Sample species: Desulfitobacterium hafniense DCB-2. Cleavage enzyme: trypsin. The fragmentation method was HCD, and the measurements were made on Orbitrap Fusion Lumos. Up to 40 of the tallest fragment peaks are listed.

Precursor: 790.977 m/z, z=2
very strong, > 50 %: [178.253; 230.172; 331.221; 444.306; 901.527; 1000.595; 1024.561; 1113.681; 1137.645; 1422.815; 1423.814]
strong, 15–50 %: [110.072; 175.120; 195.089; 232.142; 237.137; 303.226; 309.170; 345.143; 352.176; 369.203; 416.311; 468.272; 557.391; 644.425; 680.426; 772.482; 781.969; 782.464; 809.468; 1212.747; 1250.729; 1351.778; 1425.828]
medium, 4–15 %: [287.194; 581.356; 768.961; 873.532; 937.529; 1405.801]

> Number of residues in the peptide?
Residue count: 12.

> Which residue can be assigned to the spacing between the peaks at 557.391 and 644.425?
The residue mass of serine (S) is 87.032, which matches the gap of 87.034.

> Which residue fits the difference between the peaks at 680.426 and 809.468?
The interval measures 129.042 and matches glutamate (E), residue mass 129.043.

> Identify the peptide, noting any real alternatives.
(tmt)-TLLSQEVIVHGR
Conf.: firm

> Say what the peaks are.
110.07 [imm. H]; 175.12 [y1]; 195.09 [internal-HG]; 230.17 [cleaved tag]; 232.14 [y2]; 237.14 [internal-VH]; 303.23 [a1]; 331.22 [b1]; 345.14 [internal-SQE]; 352.18 [y3-NH3]; 369.20 [y3]; 416.31 [a2]; 444.31 [b2]; 468.27 [y4]; 557.39 [b3]; 581.36 [y5]; 644.43 [b4]; 680.43 [y6]; 772.48 [b5]; 781.97 [precursor-H2O^2]; 782.46 [precursor-NH3^2]; 809.47 [y7]; 873.53 [a6]; 901.53 [b6]; 937.53 [y8]; 1000.60 [b7]; 1024.56 [y9]; 1113.68 [b8]; 1137.65 [y10]; 1212.75 [b9]; 1250.73 [y11]

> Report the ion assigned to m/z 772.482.
That's b5 at m/z 772.482, in other words the first 5 residues (TLLSQ), charge 1+.

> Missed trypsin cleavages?
It has none.

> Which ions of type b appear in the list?
b1, b2, b3, b4, b5, b6, b7, b8 and b9.